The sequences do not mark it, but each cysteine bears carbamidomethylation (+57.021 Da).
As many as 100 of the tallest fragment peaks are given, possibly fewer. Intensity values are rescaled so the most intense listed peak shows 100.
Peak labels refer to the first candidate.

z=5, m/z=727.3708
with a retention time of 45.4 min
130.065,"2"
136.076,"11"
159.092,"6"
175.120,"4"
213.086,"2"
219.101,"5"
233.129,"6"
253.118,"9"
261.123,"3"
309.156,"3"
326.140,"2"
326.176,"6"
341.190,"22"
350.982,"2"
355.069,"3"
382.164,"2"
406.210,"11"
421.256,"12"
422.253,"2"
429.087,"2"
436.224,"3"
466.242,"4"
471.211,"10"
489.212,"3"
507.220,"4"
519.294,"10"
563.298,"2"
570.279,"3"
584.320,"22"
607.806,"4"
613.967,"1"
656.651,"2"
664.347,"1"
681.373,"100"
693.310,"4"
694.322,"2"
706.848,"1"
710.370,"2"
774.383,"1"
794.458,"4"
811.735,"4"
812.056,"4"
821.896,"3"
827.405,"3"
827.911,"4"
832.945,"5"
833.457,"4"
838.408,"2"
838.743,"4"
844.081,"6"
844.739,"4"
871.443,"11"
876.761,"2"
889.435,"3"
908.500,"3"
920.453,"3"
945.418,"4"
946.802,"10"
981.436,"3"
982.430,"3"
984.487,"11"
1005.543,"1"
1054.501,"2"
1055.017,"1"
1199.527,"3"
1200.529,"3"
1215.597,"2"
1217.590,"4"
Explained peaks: 175.12 y1, 421.26 y3, 584.32 y4, 681.37 y5, 341.19 y5(2+), 794.46 y6, 908.50 y7, 1005.54 y8, 832.95 y14(2+), 326.18 b3, 607.81 b10(2+), 706.85 b12(2+), 827.41 b15(2+), 920.45 b16(2+), 613.97 b16(3+), 984.49 b17(2+), 656.65 b17(3+), 811.74 b21(3+), 844.08 b22(3+), 946.80 b25(3+), 664.35 y5-17, 213.09 int(PD), 233.13 int(YP-28), 261.12 int(YP), 309.16 int(PPN), 406.21 int(PPPN), 466.24 int(PPRD), 519.29 int(PPPNL), 563.30 int(PPRDP), 136.08 Imm-Y, 159.09 Imm-W, 827.91 b15(2+) isotope
Rank 1: IPDPPKHEHYPTPSGWQPPRDPPPNLPYFVR picked at isotope +1 (prob. 90%)
Mods: none; Elemental formula: C171H243N45O44; Monoisotopic mass: 3630.8161 Da; From protein: Large ribosomal subunit protein mL49 (MRPL49, Q13405); Residues: 57-87

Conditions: Species of origin: Homo sapiens. Proteolytic enzyme: trypsin. Which fragmentation method? HCD.